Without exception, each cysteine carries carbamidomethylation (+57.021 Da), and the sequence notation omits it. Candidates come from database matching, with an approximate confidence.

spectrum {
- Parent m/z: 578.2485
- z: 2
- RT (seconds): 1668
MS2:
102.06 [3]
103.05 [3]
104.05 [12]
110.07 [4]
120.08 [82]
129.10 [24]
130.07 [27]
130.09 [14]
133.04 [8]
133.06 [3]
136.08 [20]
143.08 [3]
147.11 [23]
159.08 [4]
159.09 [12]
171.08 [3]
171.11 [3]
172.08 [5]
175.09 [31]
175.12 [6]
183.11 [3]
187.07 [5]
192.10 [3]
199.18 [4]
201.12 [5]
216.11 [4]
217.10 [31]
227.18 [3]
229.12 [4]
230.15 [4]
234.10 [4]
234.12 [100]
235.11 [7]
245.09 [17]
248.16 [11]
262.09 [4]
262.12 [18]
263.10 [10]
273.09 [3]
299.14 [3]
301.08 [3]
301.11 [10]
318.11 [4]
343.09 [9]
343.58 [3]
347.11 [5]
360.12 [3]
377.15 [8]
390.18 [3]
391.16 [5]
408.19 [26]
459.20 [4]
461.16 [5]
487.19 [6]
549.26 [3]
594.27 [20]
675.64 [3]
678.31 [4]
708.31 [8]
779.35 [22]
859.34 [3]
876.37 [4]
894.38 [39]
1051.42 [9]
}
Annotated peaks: [(147.11, "y1 +K"), (248.16, "y2 +T"), (408.19, "y3 +C"), (594.27, "y4 +W"), (708.31, "y5 +N"), (779.35, "y6 +A"), (390.18, "y6^2"), (894.38, "y7 +D"), (262.12, "b2 +NF"), (377.15, "b3 +D"), (129.10, "y1-H2O"), (130.09, "y1-NH3"), (230.15, "y2-H2O"), (391.16, "y3-NH3"), (876.37, "y7-H2O"), (245.09, "b2-NH3"), (360.12, "b3-NH3"), (234.12, "a2"), (159.08, "internal DA-CO"), (187.07, "internal DA"), (235.11, "internal FD-CO"), (263.10, "internal FD"), (347.11, "internal WC"), (461.16, "internal NWC"), (487.19, "internal DANW"), (120.08, "imm. F"), (133.04, "imm. C(cam)"), (159.09, "imm. W")]
Peptide candidates:
1) NFDANWCTK, 99%
Molecular formula: C50H70N14O16S; Calculated mass: 1154.4815 Da; Share of listed intensity explained: 67%

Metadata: The sample under study is from Salmo salar. Experimental condition: material: blood serum. Cleavage enzyme: trypsin. The spectra come from Q Exactive, and fragmentation was by HCD.